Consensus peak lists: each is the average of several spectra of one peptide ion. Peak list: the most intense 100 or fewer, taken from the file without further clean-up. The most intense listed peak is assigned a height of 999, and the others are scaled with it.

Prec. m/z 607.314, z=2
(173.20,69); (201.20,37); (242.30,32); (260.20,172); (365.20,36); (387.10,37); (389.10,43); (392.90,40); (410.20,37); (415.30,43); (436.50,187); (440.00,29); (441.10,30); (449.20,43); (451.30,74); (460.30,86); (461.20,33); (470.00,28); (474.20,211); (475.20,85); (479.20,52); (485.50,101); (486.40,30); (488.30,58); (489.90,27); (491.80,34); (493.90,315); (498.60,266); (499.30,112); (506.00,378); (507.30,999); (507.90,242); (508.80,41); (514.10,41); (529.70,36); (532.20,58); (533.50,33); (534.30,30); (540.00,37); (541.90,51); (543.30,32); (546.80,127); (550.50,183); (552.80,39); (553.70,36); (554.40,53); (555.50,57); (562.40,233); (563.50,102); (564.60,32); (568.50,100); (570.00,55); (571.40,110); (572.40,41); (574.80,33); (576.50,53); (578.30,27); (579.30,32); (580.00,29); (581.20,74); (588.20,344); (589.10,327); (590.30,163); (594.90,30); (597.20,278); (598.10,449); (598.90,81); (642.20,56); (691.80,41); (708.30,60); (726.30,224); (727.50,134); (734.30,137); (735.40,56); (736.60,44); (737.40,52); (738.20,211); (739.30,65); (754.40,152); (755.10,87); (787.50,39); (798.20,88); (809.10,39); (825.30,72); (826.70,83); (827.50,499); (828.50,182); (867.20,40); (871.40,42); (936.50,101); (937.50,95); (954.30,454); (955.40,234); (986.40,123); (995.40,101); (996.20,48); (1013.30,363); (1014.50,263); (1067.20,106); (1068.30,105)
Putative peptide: SLWTEHAELK (prob. 99%)
Elemental formula: C55H84N14O17; Matched intensity: 40%; Cleavages seen: 7 of 9; Organism: Schizosaccharomyces pombe
Peak labels: 173.20 (a2) | 201.20 (b2) | 260.20 (y2) | 387.10 (b3) | 389.10 (y3) | 460.30 (y4) | 461.20 (y4 13C) | 488.30 (b4) | 507.30 (y8^2) | 579.30 (y5-H2O) | 597.20 (y5) | 598.10 (parent-H2O^2) | 708.30 (y6-H2O) | 726.30 (y6) | 754.40 (b6) | 825.30 (b7) | 827.50 (y7) | 828.50 (y7 13C) | 936.50 (b8-H2O) | 954.30 (b8) | 955.40 (b8 13C) | 995.40 (y8-H2O) | 1013.30 (y8)

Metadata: Sample species: Schizosaccharomyces pombe. Precursors were fragmented using CID. Expect fragment mass errors of up to 0.5 m/z.